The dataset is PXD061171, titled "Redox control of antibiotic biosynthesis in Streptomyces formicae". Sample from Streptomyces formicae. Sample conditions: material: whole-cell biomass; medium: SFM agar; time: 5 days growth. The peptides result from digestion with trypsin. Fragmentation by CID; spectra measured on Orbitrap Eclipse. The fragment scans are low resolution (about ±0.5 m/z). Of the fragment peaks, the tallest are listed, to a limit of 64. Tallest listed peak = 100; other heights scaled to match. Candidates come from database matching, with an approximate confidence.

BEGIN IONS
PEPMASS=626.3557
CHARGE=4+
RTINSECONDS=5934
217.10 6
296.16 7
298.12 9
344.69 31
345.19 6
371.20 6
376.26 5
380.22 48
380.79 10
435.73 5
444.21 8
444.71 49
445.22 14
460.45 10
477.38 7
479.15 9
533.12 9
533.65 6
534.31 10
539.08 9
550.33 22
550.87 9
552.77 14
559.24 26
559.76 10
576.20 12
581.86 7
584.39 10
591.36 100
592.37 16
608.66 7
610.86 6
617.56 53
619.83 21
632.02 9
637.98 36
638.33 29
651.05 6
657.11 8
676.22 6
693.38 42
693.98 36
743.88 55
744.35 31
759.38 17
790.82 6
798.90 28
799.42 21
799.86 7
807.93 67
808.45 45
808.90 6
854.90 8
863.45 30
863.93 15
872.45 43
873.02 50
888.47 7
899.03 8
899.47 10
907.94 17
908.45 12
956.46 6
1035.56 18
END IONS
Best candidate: [+304.2071]-ATGGPAEQTFATLIGLELRPR (prob. 0.99)
Modifications: a TMTpro tag on the N-terminus; Theoretical neutral mass: 2501.3927 Da; Share of listed intensity explained: 39%; Backbone bonds with an ion: 10 of 20; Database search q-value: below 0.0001; Organism: Streptomyces formicae; Order not shown by the fragments: P5-A6, T12-R21
Fragment assignments: 376.26 b1 | 534.31 b3 | 539.08 y14+++ | 584.39 y10++ | 591.36 b4 | 592.37 b4 isotope | 610.86 y11-H2O++ | 619.83 y11++ | 637.98 y17+++ | 657.11 y18+++ | 676.22 y19+++ | 693.38 y12++ | 743.88 y13++ | 759.38 b6 | 807.93 y14++ | 872.45 y15++ | 888.47 b7 | 899.03 y16-H2O++ | 907.94 y16++ or b16-H2O++ | 956.46 y17++